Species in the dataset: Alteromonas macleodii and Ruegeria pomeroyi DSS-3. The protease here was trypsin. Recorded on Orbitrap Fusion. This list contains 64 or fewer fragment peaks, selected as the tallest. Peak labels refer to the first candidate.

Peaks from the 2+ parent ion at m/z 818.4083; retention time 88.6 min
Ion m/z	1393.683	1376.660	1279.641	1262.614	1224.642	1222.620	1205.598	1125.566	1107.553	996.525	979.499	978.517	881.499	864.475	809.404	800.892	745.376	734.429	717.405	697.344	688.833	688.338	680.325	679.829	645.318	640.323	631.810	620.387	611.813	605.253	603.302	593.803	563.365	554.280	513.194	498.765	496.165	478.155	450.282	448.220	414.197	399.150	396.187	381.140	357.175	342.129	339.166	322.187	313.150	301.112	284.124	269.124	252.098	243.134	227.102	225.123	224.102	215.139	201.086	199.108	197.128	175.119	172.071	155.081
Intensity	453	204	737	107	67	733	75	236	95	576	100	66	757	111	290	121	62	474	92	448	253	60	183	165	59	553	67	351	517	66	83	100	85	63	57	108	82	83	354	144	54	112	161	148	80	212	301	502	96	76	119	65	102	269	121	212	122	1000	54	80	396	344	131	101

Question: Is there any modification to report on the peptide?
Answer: No, none.

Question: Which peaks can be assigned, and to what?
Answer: y1 (175.119); y2 (322.187); y3 (450.282); y4 (563.365); y5 (620.387); y6 (734.429); y7 (881.499); y8 (996.525); y8 2+ (498.765); y9 (1125.566); y10 (1222.620); y10 2+ (611.813); y11 (1279.641); y11 2+ (640.323); y12 (1393.683); y12 2+ (697.344); b2 (243.134); b3 (357.175); b4 (414.197); y6-NH3 (717.405); y7-NH3 (864.475); y8-H2O (978.517); y8-NH3 (979.499); y9-H2O (1107.553); y9-H2O 2+ (554.280); y10-NH3 (1205.598); y10-NH3 2+ (603.302); y11-NH3 (1262.614); y11-NH3 2+ (631.810); y12-NH3 (1376.660); y12-H2O 2+ (688.338); y12-NH3 2+ (688.833); y13-NH3 2+ (745.376); b2-H2O (225.123); b3-H2O (339.166); b4-H2O (396.187); a2 (215.139); precursor-H2O 2+ (809.404); int GP (155.081); int NG (172.071); int PE-CO (199.108); int PE (227.102); int NGP (269.124); int GPE (284.124); int PED (342.129); int GPED (399.150)

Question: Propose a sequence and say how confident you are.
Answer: {"EINGPEDFNGLKFR": "very high, 99%"}

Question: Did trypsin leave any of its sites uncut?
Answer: 1 missed: after K12.